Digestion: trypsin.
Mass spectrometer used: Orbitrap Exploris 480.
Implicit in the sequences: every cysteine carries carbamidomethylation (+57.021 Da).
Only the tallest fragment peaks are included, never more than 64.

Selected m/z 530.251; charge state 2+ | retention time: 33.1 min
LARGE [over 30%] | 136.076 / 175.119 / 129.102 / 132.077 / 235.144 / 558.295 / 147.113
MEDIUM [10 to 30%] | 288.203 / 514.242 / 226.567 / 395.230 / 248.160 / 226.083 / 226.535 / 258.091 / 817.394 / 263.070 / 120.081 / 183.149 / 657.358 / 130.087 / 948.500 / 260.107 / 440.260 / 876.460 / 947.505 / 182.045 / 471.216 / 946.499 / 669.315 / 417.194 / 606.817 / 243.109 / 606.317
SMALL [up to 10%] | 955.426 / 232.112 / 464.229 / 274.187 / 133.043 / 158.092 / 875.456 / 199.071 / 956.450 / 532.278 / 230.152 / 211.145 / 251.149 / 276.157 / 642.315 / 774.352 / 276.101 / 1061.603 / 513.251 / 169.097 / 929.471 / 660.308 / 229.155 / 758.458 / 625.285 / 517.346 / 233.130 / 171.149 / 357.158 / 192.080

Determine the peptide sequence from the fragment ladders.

Given a precursor m/z of 530.251 and a charge of 2+, the neutral mass equals 1058.487 Da.

Reading from the C-terminal end, the y series starts at water plus a proton (19.018):
y1 147.113: +128.095 = K
y2 248.160: +101.047 = T
y3 395.230: +147.070 = F
y4 558.295: +163.065 = Y
y5 657.358: +99.063 = V
y6 817.394: +160.036 = C(+57.02)
The gap from the last y ion to the whole peptide (MH+) is 242.10, which corresponds to tentatively N + Q, order unknown

Partial sequence: {242.10}CVYFTK.

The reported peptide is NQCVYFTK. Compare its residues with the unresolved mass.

242.10 = NQ (calculated 242.102)
Peptide mass: 1058.486 Da (calculated).

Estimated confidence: confident, 99%
Annotated peaks:
immonium F	120.081
y1-H2O	129.102
y1-NH3	130.087
immonium C(cam)	133.043
immonium Y	136.076
y1	147.113
b2-NH3	226.083
y2-H2O	230.152
b2	243.109
y2	248.160
y3	395.230
y4	558.295
y5	657.358
y6	817.394